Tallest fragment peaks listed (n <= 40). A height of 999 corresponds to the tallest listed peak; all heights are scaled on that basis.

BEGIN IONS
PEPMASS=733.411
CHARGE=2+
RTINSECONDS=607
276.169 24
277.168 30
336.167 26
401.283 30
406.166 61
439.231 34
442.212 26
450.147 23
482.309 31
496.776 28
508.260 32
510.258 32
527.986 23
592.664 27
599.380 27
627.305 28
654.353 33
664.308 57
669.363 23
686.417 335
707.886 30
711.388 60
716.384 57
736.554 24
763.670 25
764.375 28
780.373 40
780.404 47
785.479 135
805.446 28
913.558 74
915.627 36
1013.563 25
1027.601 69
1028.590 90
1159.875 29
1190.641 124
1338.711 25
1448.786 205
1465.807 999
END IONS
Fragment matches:
  401.283 y3
  599.380 y5
  686.417 y6
  785.479 y7
  913.558 y8
  1027.601 y9
  1190.641 y10
  669.363 y11++
  276.169 b2
  439.231 b3
  780.404 b6
  664.308 b5-NH3
  1465.807 precursor
  406.166 int. YNQ
Potential peptides:
- KFYNQVSTPLLR [0.99]
Calculated monoisotopic mass: 1464.8089 Da
Bond coverage: 8 of 11
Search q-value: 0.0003
Precursor neutral mass: 1464.807 Da
Residues whose order the peaks leave open: T8-P9, L10-R12

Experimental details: The enzyme used for digestion was trypsin.